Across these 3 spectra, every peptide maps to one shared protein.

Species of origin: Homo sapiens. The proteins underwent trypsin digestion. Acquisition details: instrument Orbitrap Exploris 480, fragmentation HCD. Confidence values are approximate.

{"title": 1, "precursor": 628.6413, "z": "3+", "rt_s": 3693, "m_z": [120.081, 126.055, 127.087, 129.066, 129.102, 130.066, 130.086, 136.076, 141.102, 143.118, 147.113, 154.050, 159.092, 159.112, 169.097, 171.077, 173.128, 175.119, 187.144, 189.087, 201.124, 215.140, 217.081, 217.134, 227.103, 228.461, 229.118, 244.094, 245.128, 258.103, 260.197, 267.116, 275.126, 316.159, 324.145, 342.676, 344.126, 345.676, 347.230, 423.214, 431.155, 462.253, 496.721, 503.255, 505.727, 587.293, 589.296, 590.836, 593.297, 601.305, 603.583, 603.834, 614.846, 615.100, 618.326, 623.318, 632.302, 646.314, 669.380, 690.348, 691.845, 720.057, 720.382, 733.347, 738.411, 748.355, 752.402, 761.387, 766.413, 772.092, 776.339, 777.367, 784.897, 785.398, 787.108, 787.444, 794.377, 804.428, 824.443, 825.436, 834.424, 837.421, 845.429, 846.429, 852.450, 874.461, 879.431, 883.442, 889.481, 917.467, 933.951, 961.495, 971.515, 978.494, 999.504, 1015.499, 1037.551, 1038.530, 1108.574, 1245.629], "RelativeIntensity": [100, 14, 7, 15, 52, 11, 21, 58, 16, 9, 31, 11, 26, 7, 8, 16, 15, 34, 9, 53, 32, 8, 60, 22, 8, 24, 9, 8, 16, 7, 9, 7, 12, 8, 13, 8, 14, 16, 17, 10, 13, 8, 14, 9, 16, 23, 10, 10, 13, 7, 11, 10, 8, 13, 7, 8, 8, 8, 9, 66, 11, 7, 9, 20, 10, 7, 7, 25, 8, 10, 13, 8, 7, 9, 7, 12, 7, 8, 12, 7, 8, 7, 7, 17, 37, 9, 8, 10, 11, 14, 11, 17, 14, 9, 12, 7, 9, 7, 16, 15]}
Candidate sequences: {"SEVWHHFSLAPMDSLK": "99%"}
Identified fragments:
| m/z | ion |
|---|---|
| 120.081 | imm. F |
| 129.102 | y1-H2O |
| 130.086 | y1-NH3 |
| 147.113 | y1 |
| 159.092 | imm. W |
| 189.087 | a2 |
| 217.081 | b2 |
| 260.197 | y2 |
| 344.126 | internal PMD |
| 345.676 | y6(2+) |
| 347.230 | y3 |
| 423.214 | internal VWH |
| 462.253 | y4 |
| 496.721 | b8-H2O(2+) |
| 505.727 | b8(2+) |
| 593.297 | y5 |
| 623.318 | y11(2+) |
| 646.314 | b11(2+) |
| 690.348 | y6 |
| 691.845 | y12(2+) |
| 748.355 | a6 |
| 761.387 | y7 |
| 776.339 | b6 |
| 784.897 | y13(2+) |
| 785.398 | y13(2+) M+1 |
| 834.424 | y14(2+) |
| 874.461 | y8 |
| 961.495 | y9 |
| 1108.574 | y10 |
| 1245.629 | y11 |

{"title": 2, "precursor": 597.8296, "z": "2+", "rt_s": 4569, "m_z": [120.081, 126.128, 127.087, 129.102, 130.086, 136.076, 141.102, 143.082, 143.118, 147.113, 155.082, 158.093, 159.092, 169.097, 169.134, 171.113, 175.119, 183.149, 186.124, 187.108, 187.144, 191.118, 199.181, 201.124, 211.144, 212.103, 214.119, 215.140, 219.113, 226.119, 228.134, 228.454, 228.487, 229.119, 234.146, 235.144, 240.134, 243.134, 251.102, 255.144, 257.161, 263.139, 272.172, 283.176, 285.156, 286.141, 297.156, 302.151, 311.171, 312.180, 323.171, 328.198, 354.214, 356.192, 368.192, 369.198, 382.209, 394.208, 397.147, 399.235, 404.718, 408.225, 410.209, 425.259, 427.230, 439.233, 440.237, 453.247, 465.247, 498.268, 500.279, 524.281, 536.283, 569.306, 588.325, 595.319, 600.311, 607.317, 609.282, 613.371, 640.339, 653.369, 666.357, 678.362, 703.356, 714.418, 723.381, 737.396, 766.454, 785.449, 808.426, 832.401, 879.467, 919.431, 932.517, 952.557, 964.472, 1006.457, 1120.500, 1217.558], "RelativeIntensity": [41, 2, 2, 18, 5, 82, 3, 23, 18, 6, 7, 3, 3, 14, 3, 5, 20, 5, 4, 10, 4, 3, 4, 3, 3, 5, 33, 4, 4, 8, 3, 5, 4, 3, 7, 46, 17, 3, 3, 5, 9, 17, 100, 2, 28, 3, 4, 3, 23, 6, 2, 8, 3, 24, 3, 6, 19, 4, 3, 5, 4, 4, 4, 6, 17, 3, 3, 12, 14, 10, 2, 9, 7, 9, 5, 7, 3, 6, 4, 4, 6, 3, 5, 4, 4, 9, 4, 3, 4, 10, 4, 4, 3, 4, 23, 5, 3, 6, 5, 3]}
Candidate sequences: {"YVFATLLDPR": "99%"}
Identified fragments:
| m/z | ion |
|---|---|
| 120.081 | imm. F |
| 136.076 | imm. Y |
| 158.093 | y1-NH3 |
| 175.119 | y1 |
| 235.144 | a2 |
| 255.144 | y2-NH3 |
| 263.139 | b2 |
| 272.172 | y2 |
| 382.209 | a3 |
| 410.209 | b3 |
| 500.279 | y4 |
| 613.371 | y5 |
| 714.418 | y6 |
| 785.449 | y7 |
| 932.517 | y8 |
Likely also present: GLDVEDVKFVINYDYPNSSEDYIHR, 5+, precursor 598.29. Ions: b2 171.113, b3 286.141, y2 312.180, y3 425.259, y4 588.325, y5 703.356, y7 919.431, y8 1006.457, y9 1120.500, y10 1217.558

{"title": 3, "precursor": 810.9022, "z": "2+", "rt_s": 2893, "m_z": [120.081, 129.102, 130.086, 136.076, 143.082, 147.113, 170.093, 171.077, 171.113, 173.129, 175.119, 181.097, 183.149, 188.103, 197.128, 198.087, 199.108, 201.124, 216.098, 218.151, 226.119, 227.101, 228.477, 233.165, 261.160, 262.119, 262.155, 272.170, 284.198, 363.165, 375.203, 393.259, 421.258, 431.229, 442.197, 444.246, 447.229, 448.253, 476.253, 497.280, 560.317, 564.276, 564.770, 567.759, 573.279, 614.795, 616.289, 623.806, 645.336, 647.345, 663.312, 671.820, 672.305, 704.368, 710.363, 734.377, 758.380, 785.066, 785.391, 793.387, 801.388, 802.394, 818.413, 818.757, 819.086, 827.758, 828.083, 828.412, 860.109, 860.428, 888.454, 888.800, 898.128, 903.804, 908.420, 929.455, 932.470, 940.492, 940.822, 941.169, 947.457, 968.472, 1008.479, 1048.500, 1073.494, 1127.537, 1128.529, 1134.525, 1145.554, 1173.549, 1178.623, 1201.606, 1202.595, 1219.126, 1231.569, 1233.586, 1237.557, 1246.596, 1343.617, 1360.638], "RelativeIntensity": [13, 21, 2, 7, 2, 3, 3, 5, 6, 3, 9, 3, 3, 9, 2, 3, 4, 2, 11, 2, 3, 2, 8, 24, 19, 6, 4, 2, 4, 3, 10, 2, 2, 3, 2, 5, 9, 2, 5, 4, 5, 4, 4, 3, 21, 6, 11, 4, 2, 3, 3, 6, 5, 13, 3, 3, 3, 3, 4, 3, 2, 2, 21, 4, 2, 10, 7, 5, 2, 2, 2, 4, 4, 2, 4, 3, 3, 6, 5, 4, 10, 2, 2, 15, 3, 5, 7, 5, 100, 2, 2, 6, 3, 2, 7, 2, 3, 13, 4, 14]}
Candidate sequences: {"LFNTPTENGSLGQSR": "99%"}
Identified fragments:
| m/z | ion |
|---|---|
| 120.081 | imm. F |
| 173.129 | internal SL-CO |
| 175.119 | y1 |
| 181.097 | internal TP-H2O |
| 188.103 | internal NT-CO |
| 198.087 | internal NT-H2O |
| 199.108 | internal TP |
| 201.124 | internal SL |
| 216.098 | internal NT |
| 233.165 | a2 |
| 261.160 | b2 |
| 262.119 | internal FN |
| 262.155 | y2 |
| 363.165 | internal FNT |
| 375.203 | b3 |
| 447.229 | y4 |
| 448.253 | a4 |
| 476.253 | b4 |
| 560.317 | y5 |
| 564.276 | y11-H2O(2+) |
| 564.770 | y11-NH3(2+) |
| 573.279 | y11(2+) |
| 614.795 | y12-H2O(2+) |
| 623.806 | y12(2+) |
| 647.345 | y6 |
| 671.820 | y13-H2O(2+) |
| 672.305 | y13-NH3(2+) |
| 704.368 | y7 |
| 785.391 | b7-H2O |
| 801.388 | y8-NH3 |
| 802.394 | prec-NH3(2+) |
| 818.413 | y8 |
| 929.455 | y9-H2O |
| 947.457 | y9 |
| 1048.500 | y10 |
| 1127.537 | y11-H2O |
| 1128.529 | y11-NH3 |
| 1145.554 | y11 |
| 1246.596 | y12 |
| 1343.617 | y13-NH3 |
| 1360.638 | y13 |
Likely also present: AVLHPTAPLYDPEAK, 2+, precursor 811.43. Ions: y1 147.113, b2 171.113, y2 218.151, b3 284.198, b4 421.258, y4 444.246, y8 932.470, b11 1178.623, y11 1201.606

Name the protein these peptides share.
Zinc finger BED domain-containing protein 4 (ZBED4, O75132).

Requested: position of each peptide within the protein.
SEVWHHFSLAPMDSLK (459-474), YVFATLLDPR (1002-1011), LFNTPTENGSLGQSR (1134-1148).

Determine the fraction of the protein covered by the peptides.
4% of the sequence (41 out of 1171 residues).